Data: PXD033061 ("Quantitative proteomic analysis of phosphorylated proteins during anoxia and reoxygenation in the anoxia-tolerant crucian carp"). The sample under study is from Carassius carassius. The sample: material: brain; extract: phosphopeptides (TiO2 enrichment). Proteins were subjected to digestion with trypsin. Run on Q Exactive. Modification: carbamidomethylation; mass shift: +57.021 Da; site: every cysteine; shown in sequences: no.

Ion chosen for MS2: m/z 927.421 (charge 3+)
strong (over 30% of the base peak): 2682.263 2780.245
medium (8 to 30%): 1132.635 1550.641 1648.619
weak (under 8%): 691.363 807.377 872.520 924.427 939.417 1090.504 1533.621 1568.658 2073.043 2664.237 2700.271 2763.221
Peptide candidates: {"GYFEDRRPS(+79.97)ANCDPYAVTEALIR": "60%", "other": "40%"}
Neutral mass: 2779.241 Da
Peak annotations:
m/z 872.520: y8
m/z 924.427: b7
m/z 1090.504: b9-H3PO4
m/z 1132.635: y10
m/z 1550.641: b13-H3PO4
m/z 1648.619: b13
m/z 2780.245: parent